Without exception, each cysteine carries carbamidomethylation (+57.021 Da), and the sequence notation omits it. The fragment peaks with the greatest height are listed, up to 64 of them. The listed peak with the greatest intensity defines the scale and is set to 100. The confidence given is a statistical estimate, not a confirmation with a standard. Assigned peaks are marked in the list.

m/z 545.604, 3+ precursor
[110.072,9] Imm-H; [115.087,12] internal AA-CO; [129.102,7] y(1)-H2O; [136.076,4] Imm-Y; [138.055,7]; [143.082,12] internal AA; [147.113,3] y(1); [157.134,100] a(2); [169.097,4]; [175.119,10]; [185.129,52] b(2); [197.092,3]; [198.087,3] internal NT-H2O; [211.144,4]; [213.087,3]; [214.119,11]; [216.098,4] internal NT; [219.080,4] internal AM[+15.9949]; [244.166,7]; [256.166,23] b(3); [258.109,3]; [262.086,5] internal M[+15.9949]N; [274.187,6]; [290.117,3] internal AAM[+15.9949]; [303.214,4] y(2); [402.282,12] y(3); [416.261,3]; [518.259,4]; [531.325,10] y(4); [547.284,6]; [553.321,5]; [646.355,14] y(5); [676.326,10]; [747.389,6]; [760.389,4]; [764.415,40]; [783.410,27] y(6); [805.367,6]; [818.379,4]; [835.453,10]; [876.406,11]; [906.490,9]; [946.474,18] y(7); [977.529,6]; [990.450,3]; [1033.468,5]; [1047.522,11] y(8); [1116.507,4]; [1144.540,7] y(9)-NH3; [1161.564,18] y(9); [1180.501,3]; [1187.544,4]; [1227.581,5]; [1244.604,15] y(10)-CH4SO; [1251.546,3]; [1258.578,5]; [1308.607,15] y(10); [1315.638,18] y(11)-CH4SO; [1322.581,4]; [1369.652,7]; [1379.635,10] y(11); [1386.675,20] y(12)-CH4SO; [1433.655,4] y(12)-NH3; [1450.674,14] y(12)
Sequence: ALAAM[+15.9949]NTYHDEVRK
Posterior probability: 99%
Other possibilities: none in contention
Chemical formula: C69H111N21O23S | Bond coverage: 12 of 13 | Precursor neutral mass: 1633.790 Da

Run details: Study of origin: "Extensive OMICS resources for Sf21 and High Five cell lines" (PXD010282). The study's record names Spodoptera frugiperda and Trichoplusia ni. Conditions of this sample: strain: Sf21; material: cells; extract: tryptic peptides, high pH reversed-phase prefractionated; method: MaxQuant Andromeda peak list, HCD FTMS. Peptides were generated by digestion with trypsin. Peaks come from MaxQuant's processed lists, in which most multiply charged fragments are given as 1+.